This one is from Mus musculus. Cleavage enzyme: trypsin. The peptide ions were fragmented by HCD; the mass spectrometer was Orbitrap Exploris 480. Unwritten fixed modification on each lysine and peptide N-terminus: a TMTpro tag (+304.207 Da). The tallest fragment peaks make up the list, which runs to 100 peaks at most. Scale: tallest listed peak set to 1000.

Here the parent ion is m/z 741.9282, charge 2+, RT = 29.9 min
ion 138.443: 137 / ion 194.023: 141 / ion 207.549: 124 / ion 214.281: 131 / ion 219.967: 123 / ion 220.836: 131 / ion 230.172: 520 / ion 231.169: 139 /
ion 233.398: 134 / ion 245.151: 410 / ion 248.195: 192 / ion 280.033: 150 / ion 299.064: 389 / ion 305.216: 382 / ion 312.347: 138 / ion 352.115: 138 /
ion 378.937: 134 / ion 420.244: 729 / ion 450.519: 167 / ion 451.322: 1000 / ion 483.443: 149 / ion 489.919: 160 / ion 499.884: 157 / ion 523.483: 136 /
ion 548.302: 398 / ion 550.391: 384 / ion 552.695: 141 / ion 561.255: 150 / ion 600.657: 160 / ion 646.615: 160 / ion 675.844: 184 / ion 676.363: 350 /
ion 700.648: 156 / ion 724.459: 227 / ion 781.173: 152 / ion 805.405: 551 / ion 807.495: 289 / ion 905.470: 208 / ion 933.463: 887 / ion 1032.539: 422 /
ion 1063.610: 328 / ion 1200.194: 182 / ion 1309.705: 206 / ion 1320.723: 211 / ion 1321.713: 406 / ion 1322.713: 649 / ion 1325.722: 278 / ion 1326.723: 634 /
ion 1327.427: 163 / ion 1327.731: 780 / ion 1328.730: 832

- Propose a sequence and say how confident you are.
  #1 DQQEQVK	0.99

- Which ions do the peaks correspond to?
  y1	451.322
b5	933.463
b1	420.244
b4	805.405
b6	1032.539
b2	548.302
y2	550.391
cleaved tag	305.216
b3	676.363
y6	1063.610
y4	807.495
a5	905.470